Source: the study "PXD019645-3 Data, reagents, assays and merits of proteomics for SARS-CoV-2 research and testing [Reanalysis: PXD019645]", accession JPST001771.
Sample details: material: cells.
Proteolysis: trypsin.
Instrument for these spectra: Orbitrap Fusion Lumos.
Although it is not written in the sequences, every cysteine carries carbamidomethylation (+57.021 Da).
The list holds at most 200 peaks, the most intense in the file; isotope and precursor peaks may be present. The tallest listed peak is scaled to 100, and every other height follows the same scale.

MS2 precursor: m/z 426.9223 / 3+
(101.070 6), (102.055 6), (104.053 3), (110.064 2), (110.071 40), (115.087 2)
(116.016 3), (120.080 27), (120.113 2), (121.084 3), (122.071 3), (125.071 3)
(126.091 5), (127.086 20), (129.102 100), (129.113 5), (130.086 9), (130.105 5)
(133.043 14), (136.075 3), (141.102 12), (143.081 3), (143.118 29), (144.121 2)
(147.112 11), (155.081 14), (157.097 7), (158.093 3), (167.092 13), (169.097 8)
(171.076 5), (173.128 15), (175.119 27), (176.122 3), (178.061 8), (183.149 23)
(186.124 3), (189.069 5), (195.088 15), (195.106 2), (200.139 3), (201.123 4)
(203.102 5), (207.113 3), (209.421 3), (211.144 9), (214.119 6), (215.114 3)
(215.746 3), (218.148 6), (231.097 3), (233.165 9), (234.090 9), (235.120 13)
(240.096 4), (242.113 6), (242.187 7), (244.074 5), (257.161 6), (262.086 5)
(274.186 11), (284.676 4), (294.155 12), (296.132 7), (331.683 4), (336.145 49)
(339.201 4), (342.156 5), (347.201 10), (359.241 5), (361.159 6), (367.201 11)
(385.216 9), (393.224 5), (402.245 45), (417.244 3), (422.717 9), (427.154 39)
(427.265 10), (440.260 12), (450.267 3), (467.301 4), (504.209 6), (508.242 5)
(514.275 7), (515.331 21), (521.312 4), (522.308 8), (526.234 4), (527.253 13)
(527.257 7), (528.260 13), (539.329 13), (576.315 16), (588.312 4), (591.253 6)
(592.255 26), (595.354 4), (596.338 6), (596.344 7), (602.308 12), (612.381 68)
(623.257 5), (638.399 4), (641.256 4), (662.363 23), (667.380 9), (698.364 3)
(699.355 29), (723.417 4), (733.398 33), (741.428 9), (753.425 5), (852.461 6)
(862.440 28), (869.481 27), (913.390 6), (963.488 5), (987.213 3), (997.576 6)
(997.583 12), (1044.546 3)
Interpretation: APLKQEPLQVR
Est. probability: 99%
Could also be: -
Modifications: none
Chemical formula: C57H99N17O16
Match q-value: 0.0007
Residues the ladder does not order: A1-P2
Peaks accounted for:
ion	m/z
imm. Q	101.070
imm. E	102.055
imm. R	129.113
a2	141.102
y1-NH3	158.093
b2	169.097
y1	175.119
y1 isotope	176.122
y2-NH3	257.161
y2	274.186
int PLQ	339.201
y3-NH3	385.216
y3	402.245
y4	515.331
b5-NH3	521.312
y5-NH3	595.354
int PLKQE	596.338
y5	612.381
b6	667.380
y6-H2O	723.417
y6	741.428
y7-NH3	852.461
y7	869.481
y8	997.576